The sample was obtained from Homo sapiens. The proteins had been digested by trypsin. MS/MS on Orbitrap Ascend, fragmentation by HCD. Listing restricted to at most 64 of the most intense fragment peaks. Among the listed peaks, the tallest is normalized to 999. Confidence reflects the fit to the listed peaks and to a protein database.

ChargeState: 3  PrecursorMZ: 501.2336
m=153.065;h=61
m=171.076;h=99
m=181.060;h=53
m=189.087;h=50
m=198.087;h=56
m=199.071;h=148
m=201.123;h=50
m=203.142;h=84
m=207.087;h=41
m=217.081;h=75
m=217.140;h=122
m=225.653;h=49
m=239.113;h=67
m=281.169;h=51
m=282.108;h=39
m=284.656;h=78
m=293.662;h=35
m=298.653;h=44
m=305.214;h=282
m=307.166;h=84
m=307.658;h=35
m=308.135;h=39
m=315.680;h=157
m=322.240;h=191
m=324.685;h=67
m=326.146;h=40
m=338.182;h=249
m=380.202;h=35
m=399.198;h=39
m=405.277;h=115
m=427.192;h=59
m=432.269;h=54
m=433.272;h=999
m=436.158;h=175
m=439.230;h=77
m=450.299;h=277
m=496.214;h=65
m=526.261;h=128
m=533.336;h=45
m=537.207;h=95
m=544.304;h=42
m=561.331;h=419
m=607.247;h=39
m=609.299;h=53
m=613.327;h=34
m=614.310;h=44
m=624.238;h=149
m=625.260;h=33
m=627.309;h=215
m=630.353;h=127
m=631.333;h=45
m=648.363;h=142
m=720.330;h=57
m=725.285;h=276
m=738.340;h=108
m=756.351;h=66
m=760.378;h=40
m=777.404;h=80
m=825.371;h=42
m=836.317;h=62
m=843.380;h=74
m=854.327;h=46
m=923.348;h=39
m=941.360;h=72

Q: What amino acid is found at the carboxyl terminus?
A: Leucine or isoleucine [L/I].

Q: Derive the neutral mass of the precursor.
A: 1500.679 Da. Working: subtract the proton mass 1.00728 from the m/z, then multiply by 3.

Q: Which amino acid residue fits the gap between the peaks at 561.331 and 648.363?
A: gap=87.032; residue=serine (S); residue mass=87.032

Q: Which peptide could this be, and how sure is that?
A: [+304.2071]-QQSETSTHS[+79.9663]I
How sure: probable

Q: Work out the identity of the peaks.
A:
m/z 171.076: internal TS-18
m/z 189.087: internal TS
m/z 199.071: internal SE-18
m/z 201.123: y2-98
m/z 217.081: internal SE
m/z 239.113: internal TH
m/z 305.214: cleaved tag
m/z 308.135: internal STH-18
m/z 326.146: internal STH
m/z 338.182: y3-98
m/z 405.277: a1
m/z 427.192: internal TSTH
m/z 433.272: b1
m/z 436.158: y3
m/z 439.230: y4-98
m/z 526.261: y5-98
m/z 533.336: a2
m/z 537.207: y4
m/z 544.304: b2-17
m/z 561.331: b2
m/z 624.238: y5
m/z 627.309: y6-98
m/z 630.353: b3-18
m/z 631.333: b3-17
m/z 648.363: b3
m/z 725.285: y6
m/z 756.351: y7-98
m/z 760.378: b4-17
m/z 777.404: b4
m/z 836.317: y7-18
m/z 843.380: y8-98
m/z 854.327: y7
m/z 923.348: y8-18
m/z 941.360: y8